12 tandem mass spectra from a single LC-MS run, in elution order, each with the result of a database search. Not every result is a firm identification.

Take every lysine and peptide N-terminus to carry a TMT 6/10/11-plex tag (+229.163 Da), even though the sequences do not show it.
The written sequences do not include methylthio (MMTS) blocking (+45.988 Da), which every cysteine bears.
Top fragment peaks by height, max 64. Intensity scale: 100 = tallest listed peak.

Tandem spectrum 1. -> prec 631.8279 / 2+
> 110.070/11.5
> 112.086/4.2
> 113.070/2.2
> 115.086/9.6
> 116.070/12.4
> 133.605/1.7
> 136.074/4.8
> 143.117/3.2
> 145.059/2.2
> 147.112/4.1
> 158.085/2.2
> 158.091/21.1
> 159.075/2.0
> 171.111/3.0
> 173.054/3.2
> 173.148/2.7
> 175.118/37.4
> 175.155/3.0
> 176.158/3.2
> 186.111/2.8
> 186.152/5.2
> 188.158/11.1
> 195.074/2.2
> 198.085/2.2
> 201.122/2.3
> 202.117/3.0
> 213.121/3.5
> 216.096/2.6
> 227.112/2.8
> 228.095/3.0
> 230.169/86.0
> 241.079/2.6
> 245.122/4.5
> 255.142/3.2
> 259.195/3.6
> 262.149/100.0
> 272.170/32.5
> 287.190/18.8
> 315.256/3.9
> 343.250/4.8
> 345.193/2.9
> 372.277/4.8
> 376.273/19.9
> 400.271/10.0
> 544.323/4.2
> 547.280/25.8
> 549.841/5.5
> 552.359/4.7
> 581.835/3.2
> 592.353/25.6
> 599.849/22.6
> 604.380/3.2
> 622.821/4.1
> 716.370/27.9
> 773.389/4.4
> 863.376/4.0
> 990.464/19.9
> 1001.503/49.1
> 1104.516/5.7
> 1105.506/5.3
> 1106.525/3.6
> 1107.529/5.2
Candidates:
- GLGSGDGLDSR: confident
Chemical formula: C48[13C]4H88N15[15N]O20
Matched intensity: 61%
Fragment annotation: 112.086 Imm-R-NH3 | 143.117 internal-LG-CO | 145.059 internal-GS | 158.091 y1-NH3 | 171.111 internal-LG | 173.054 internal-GD | 175.118 y1 | 230.169 intact tag | 245.122 y2-NH3 | 259.195 a1 | 262.149 y2 | 287.190 b1 | 372.277 a2 | 400.271 b2 | 544.323 b4 | 547.280 y5 | 622.821 precursor-H2O 2+ | 716.370 b6 | 773.389 b7 | 863.376 y9 | 1001.503 b9

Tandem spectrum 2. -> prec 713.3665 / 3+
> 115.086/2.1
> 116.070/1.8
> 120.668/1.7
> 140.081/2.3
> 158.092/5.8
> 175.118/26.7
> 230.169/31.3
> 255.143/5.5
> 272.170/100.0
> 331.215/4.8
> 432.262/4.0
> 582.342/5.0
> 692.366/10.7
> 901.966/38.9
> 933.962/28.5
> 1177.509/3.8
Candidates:
- TTTWSKPTM(ox)QDDPR: fairly confident
Chemical formula: C86[13C]8H150N22[15N]2O30S
Matched intensity: 78%
Fragment annotation: 158.092 y1-NH3 | 175.118 y1 | 230.169 intact tag | 255.143 y2-NH3 | 272.170 y2 | 331.215 b1 | 432.262 b2 | 582.342 b6 2+ | 933.962 b12 2+

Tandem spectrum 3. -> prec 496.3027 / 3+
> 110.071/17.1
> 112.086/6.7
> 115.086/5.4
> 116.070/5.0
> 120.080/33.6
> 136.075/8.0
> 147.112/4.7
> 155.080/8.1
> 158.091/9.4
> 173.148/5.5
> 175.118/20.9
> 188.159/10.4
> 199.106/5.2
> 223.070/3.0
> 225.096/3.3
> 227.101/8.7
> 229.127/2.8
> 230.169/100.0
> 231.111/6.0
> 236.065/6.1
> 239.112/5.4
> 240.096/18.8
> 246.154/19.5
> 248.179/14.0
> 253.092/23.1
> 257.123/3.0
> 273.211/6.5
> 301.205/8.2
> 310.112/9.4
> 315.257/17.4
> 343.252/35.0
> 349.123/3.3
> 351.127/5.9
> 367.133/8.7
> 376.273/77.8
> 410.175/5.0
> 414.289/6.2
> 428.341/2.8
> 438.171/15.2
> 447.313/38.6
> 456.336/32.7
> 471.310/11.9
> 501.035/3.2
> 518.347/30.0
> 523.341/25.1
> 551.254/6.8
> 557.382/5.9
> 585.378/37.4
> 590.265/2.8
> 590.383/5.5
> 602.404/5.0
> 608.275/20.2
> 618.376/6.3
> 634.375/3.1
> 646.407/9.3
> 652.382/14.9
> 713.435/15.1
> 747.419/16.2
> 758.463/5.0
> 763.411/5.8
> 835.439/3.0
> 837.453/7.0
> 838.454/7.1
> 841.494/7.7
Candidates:
- ILEQQQAAK: confident
Chemical formula: C60[13C]8H117N15[15N]2O19
Matched intensity: 47%
Fragment annotation: 230.169 intact tag | 315.257 a1 | 343.252 b1 | 376.273 y1 | 428.341 a2 | 447.313 y2 | 456.336 b2 | 518.347 y3 | 557.382 a3 | 585.378 b3 | 646.407 y4 | 713.435 b4 | 841.494 b5

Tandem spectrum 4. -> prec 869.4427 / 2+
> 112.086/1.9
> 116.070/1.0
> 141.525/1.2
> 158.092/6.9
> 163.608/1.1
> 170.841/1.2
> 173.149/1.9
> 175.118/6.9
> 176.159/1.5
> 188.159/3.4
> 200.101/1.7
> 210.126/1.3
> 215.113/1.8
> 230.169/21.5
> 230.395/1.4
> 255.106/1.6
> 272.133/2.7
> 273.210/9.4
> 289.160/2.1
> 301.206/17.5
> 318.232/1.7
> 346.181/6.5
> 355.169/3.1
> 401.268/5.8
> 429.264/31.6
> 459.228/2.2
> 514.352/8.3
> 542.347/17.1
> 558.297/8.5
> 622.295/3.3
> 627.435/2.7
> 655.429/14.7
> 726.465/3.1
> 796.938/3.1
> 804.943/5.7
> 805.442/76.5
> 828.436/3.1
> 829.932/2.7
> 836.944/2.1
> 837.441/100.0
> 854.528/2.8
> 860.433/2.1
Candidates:
- AQLLAQM(ox)DVSM(ox)GGR: confident
Chemical formula: C68[13C]4H125N20[15N]O24S2
Matched intensity: 69%
Fragment annotation: 112.086 Imm-R-NH3 | 158.092 y1-NH3 | 175.118 y1 | 215.113 y2-NH3 | 230.169 intact tag | 272.133 y3-NH3 | 273.210 a1 | 289.160 y3 | 301.206 b1 | 401.268 a2 | 429.264 b2 | 459.228 y5-CH4SO | 514.352 a3 | 542.347 b3 | 558.297 y6-CH4SO | 622.295 y6 | 627.435 a4 | 655.429 b4 | 726.465 b5 | 837.441 precursor-CH4SO 2+ | 854.528 b6 | 860.433 precursor-H2O 2+

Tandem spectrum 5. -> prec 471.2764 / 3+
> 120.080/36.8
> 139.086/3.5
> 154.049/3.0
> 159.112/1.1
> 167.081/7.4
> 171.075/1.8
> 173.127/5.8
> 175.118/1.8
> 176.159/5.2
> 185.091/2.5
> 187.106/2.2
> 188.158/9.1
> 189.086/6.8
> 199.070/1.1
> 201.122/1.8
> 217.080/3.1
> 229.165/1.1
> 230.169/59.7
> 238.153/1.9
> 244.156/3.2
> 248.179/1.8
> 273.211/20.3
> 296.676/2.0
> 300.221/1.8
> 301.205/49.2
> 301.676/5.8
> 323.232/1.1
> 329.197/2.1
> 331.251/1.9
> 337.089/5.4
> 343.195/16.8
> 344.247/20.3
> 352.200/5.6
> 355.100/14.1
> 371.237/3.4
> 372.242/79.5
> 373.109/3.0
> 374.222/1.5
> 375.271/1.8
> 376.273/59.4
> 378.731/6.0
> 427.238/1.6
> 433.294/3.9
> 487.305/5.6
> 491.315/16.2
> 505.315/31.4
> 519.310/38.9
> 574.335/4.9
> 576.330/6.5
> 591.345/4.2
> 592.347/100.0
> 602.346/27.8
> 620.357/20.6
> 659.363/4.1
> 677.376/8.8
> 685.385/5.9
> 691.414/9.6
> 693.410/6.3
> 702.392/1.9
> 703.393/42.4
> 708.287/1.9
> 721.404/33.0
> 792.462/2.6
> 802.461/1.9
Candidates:
- AAFTTVSEK: confident
Chemical formula: C58[13C]8H108N12[15N]2O19
Matched intensity: 82%
Fragment annotation: 120.080 Imm-F | 159.112 internal-VS-CO | 173.127 internal-TV-CO | 187.106 internal-VS | 189.086 internal-SE-CO | 199.070 internal-SE-H2O | 201.122 internal-TV | 217.080 internal-SE | 230.169 intact tag | 244.156 y2-H2O 2+ | 273.211 a1 | 296.676 y3 2+ | 301.205 b1 | 344.247 a2 | 372.242 b2 | 376.273 y1 | 487.305 y2-H2O | 491.315 a3 | 505.315 y2 | 519.310 b3 | 574.335 y3-H2O | 592.347 y3 | 602.346 b4-H2O | 620.357 b4 | 691.414 y4 | 693.410 a5 | 703.393 b5-H2O | 721.404 b5 | 792.462 y5 | 802.461 b6-H2O

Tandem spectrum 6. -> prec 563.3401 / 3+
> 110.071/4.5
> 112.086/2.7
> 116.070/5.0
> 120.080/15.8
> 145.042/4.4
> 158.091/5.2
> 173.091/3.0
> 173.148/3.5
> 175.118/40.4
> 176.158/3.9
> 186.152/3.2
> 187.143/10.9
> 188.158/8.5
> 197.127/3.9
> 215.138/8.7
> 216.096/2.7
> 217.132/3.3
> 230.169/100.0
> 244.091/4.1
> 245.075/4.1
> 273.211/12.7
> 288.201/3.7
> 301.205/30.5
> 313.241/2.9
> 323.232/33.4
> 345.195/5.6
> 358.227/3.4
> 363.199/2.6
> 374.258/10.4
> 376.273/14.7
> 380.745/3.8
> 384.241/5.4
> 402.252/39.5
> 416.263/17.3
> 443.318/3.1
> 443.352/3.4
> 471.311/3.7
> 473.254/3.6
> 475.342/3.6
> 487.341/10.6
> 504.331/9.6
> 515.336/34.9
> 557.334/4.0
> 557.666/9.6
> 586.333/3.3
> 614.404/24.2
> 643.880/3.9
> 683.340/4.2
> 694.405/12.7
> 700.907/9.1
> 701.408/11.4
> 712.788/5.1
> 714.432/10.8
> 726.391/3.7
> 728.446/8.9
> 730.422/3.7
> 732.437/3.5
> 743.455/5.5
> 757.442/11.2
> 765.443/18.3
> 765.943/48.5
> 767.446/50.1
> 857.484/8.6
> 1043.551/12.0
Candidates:
- ATLVNEADKLR: confident
Chemical formula: C68[13C]8H132N18[15N]2O22
Matched intensity: 65%
Fragment annotation: 112.086 Imm-R-NH3 | 158.091 y1-NH3 | 175.118 y1 | 187.143 internal-TL-CO | 197.127 internal-TL-H2O | 215.138 internal-TL | 216.096 internal-NE-CO | 230.169 intact tag | 244.091 internal-NE | 273.211 a1 | 288.201 y2 | 301.205 b1 | 323.232 y3 2+ | 374.258 a2 | 380.745 y4 2+ | 384.241 b2-H2O | 402.252 b2 | 416.263 y5 2+ | 487.341 a3 | 515.336 b3 | 557.334 precursor-H2O 3+ | 557.666 precursor-NH3 3+ | 614.404 b4 | 643.880 y9 2+ | 694.405 y10 2+ | 700.907 b9 2+ | 701.408 b9 2+ iso1 | 728.446 b5 | 743.455 y4-NH3 | 757.442 b10 2+ | 857.484 b6 | 1043.551 b8

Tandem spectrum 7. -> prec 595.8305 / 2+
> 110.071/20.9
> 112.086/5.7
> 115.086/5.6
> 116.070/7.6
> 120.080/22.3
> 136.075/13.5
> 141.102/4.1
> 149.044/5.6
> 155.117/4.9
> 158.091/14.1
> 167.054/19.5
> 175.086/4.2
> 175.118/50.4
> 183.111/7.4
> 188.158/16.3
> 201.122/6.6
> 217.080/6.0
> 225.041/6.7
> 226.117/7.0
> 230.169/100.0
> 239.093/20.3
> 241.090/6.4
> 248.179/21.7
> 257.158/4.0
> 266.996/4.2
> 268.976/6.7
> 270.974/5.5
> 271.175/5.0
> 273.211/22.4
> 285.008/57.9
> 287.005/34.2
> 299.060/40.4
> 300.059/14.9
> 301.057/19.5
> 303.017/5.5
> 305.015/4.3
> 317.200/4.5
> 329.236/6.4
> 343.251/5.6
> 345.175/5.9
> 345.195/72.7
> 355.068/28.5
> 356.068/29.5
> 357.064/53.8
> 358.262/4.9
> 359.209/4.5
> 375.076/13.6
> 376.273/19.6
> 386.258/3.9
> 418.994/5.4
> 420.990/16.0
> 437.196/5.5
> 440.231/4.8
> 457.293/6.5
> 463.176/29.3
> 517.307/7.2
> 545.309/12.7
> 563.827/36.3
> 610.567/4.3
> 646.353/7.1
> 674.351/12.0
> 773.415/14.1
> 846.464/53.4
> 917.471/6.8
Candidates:
- DLSEVGSVR: confident
Chemical formula: C47[13C]4H88N13[15N]O18
Matched intensity: 34%
Fragment annotation: 112.086 Imm-R-NH3 | 158.091 y1-NH3 | 175.118 y1 | 230.169 intact tag | 257.158 y2-NH3 | 317.200 a1 | 345.195 b1 | 517.307 y5 | 545.309 b3 | 646.353 y6 | 674.351 b4 | 773.415 b5 | 846.464 y8 | 917.471 b7

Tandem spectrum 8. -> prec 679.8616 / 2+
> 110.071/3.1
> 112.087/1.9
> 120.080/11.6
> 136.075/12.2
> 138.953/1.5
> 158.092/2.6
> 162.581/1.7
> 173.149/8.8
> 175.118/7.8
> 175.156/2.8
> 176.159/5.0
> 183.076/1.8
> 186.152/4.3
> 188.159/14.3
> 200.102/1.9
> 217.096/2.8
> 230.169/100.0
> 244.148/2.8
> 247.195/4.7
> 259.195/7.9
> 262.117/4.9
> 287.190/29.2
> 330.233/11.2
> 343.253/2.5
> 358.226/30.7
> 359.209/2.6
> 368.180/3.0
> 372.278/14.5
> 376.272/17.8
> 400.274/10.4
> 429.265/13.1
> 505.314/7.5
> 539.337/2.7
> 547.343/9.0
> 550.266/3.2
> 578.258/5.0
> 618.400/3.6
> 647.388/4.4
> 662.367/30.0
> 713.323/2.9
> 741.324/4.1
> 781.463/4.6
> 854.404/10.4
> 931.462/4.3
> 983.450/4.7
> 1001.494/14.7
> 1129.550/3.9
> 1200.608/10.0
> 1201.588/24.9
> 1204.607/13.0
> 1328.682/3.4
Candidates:
- QACYIEK: confident
Chemical formula: C54[13C]8H101N11[15N]2O16S2
Matched intensity: 49%
Fragment annotation: 136.075 Imm-Y | 230.169 intact tag | 330.233 a1 | 358.226 b1 | 376.272 y1 | 429.265 b2 | 505.314 y2 | 550.266 a3 | 578.258 b3 | 618.400 y3 | 713.323 a4 | 741.324 b4 | 781.463 y4 | 854.404 b5 | 983.450 b6 | 1001.494 y6

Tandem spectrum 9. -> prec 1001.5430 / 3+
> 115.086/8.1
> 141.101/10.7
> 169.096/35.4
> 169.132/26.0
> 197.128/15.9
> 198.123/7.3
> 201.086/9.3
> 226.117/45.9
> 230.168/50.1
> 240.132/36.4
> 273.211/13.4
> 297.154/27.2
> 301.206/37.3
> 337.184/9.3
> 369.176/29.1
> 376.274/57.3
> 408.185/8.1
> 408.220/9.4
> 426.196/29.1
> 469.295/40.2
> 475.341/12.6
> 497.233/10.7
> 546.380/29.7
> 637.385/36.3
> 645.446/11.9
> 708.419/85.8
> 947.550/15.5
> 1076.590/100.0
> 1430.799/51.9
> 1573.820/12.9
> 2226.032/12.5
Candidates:
- APAPAAPAAEPQAEAPVASSEQSVAVK: fairly confident
Chemical formula: C126[13C]8H218N32[15N]2O43
Matched intensity: 95%
Fragment annotation: 141.101 internal-PA-CO | 169.096 internal-PA | 169.132 internal-PV-CO | 197.128 internal-PV | 198.123 internal-PQ-CO | 201.086 internal-AE | 226.117 internal-PQ | 230.168 intact tag | 240.132 internal-APA | 273.211 a1 | 297.154 internal-PQA | 301.206 b1 | 337.184 internal-PAPA | 369.176 internal-PAAE | 376.274 y1 | 408.220 internal-PAPAA | 426.196 internal-AEPQ | 469.295 b3 | 475.341 y2 | 497.233 internal-PQAEA | 546.380 y3 | 637.385 b5 | 645.446 y4 | 708.419 b6 | 947.550 b9 | 1076.590 b10 | 1430.799 y12

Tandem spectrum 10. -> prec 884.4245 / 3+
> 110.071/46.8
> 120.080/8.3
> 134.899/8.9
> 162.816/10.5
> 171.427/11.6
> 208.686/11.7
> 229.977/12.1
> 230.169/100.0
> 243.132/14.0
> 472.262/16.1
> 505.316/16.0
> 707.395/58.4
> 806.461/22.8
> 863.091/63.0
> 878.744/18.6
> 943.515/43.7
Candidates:
- DM(ox)GDSVSEESNQALHVAMEK: tentative
Fragment annotation: 110.071 Imm-H | 230.169 intact tag | 472.262 y6 2+ | 505.316 y2 | 707.395 y4 | 806.461 y5 | 863.091 precursor-CH4SO 3+ | 878.744 precursor-NH3 3+ | 943.515 y6

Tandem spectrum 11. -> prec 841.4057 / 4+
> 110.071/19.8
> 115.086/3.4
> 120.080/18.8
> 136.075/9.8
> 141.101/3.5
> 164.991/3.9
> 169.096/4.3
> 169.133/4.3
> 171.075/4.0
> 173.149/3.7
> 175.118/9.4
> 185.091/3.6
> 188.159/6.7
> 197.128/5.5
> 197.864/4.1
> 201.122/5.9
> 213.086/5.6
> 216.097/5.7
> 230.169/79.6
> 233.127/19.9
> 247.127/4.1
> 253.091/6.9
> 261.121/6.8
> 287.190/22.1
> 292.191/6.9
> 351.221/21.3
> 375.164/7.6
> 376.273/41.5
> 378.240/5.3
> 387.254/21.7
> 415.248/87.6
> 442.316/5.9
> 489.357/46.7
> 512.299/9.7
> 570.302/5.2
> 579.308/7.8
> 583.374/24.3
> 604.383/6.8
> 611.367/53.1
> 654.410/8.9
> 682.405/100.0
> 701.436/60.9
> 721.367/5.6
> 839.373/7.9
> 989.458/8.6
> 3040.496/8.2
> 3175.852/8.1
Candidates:
- GQPVAPYNTTQFLM(ox)DDHDQEEPDLK: fairly confident
Chemical formula: C141[13C]8H226N34[15N]2O50S
Matched intensity: 86%
Fragment annotation: 110.071 Imm-H | 120.080 Imm-F | 136.075 Imm-Y | 141.101 internal-AP-CO | 169.096 internal-AP | 169.133 internal-PV-CO | 185.091 internal-PD-CO | 197.128 internal-PV | 213.086 internal-PD | 216.097 internal-NT | 230.169 intact tag | 233.127 internal-PY-CO | 253.091 internal-DH | 261.121 internal-PY | 287.190 b1 | 351.221 y4 2+ | 375.164 internal-PYN | 376.273 y1 | 387.254 a2 | 415.248 b2 | 489.357 y2 | 512.299 b3 | 583.374 a4 | 604.383 y3 | 611.367 b4 | 654.410 a5 | 682.405 b5 | 701.436 y4

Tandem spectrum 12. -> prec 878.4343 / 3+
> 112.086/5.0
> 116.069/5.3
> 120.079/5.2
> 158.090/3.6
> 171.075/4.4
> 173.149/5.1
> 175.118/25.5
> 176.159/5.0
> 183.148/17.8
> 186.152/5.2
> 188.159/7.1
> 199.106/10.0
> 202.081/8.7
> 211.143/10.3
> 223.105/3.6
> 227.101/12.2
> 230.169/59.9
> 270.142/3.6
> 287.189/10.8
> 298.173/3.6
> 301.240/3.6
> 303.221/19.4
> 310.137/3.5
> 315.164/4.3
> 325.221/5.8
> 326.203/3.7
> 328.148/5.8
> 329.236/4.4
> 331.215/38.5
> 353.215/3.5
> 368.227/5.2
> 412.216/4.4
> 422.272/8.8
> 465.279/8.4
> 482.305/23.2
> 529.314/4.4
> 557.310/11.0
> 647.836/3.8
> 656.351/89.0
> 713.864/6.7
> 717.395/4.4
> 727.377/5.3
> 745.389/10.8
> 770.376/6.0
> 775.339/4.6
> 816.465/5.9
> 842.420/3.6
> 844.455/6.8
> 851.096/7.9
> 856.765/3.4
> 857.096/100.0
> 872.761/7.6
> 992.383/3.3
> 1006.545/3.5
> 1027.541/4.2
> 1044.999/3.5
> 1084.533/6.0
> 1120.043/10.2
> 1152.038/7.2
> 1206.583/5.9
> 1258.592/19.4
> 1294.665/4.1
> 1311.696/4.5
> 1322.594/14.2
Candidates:
- TPETSVM(ox)SEDPISNLCRPPLR: fairly confident
Chemical formula: C107[13C]4H186N29[15N]O37S3
Matched intensity: 83%
Fragment annotation: 112.086 Imm-R-NH3 | 158.090 y1-NH3 | 175.118 y1 | 183.148 internal-PI-CO | 199.106 internal-PE-CO | 202.081 internal-SN | 211.143 internal-PI | 227.101 internal-PE | 230.169 intact tag | 298.173 internal-PIS | 303.221 a1 | 310.137 internal-PET-H2O | 315.164 internal-ISN | 328.148 internal-PET | 331.215 b1 | 368.227 y3-NH3 | 412.216 internal-PISN | 465.279 y4-NH3 | 482.305 y4 | 529.314 a3 | 557.310 b3 | 647.836 y11-NH3 2+ | 656.351 y11 2+ | 713.864 y12 2+ | 717.395 a5 | 727.377 b5-H2O | 745.389 b5 | 770.376 y6-NH3 | 816.465 a6 | 844.455 b6 | 857.096 precursor-CH4SO 3+ | 872.761 precursor-NH3 3+ | 1084.533 y9-NH3 | 1120.043 y20-CH4SO 2+ | 1152.038 y20 2+ | 1258.592 b10-CH4SO | 1294.665 y11-NH3 | 1311.696 y11 | 1322.594 b10

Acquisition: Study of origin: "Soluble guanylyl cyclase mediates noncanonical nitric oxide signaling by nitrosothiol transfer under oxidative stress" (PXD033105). Species in the dataset: Mus musculus and Rattus norvegicus. The proteins had been digested by trypsin. Acquisition instrument: Q Exactive HF.